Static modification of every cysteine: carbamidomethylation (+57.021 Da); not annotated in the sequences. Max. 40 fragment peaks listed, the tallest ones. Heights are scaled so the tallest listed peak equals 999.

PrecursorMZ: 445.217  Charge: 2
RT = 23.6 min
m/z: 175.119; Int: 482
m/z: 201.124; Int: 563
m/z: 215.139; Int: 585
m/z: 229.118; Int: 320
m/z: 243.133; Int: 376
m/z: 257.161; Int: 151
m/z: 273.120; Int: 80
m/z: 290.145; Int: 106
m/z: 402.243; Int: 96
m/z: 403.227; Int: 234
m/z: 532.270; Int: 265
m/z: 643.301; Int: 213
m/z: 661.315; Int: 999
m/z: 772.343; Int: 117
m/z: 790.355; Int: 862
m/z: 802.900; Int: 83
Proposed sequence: VEEELDR
How sure: secure, 99%
Mods: none
Molecular formula: C36H60N10O16
Backbone bonds with an ion: 6 of 6
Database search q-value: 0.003
Neutral mass: 888.419 Da
Peptide ends: one end was not made by the enzyme
Assigned peaks: 175.12 -> y1; 290.15 -> y2; 403.23 -> y3; 532.27 -> y4; 661.32 -> y5; 790.36 -> y6; 229.12 -> b2; 273.12 -> y2-17; 643.30 -> y5-18; 772.34 -> y6-18; 201.12 -> a2; 215.14 -> EL-28 internal; 243.13 -> EL internal

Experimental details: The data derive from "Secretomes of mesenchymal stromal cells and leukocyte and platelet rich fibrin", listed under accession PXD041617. Biological source: Homo sapiens. Conditions of this sample: material: L-PRF conditioned medium; extract: conditioned medium, 3 kDa ultrafiltration. Protease used: trypsin. The mass spectrometer used was LTQ Orbitrap Elite, with HCD as the fragmentation method.